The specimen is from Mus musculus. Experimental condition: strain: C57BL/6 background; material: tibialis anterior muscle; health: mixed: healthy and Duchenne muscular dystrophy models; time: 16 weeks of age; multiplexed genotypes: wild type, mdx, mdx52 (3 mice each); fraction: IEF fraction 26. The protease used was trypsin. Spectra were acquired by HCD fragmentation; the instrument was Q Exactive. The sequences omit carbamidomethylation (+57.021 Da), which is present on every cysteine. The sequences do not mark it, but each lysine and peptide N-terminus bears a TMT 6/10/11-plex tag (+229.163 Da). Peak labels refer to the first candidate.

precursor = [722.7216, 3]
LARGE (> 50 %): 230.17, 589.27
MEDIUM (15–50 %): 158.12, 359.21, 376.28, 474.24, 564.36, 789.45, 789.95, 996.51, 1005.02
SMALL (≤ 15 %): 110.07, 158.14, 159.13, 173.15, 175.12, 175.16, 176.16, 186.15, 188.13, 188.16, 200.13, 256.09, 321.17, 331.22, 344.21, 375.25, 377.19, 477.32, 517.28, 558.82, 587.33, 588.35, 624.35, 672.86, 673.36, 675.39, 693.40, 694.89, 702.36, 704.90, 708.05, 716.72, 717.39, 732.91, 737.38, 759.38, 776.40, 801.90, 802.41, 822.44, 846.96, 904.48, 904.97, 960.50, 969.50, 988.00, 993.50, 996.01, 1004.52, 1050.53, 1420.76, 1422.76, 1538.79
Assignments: y(1) at 376.28; y(2) at 477.32; y(3) at 564.36; y(4) at 693.40; y(5) at 822.44; y(7) at 993.50; y(8) at 1050.53; y(10)++ at 732.91; y(11)++ at 789.45; y(12)++ at 846.96; y(13)++ at 904.48; b(1) at 359.21; b(2) at 474.24; b(3) at 589.27; b(5) at 759.38; b(6)++ at 558.82; b(7)++ at 587.33; b(9)++ at 672.86; b(10)++ at 737.38; b(11)++ at 801.90; y(4)-H2O at 675.39; a(1) at 331.22; parent-H2O+++ at 716.72; intact tag at 230.17; b(9)++ isotope at 673.36; y(11)++ isotope at 789.95; b(11)++ isotope at 802.41
Best candidate: Q(deam)DDLGKGGNEESTK (firm)
Modified residues: deamidation on Q1
Error: +0.4 ppm
From protein: Superoxide dismutase [Cu-Zn] (Sod1, P08228)
Residues: 124-137
Organism: Mus musculus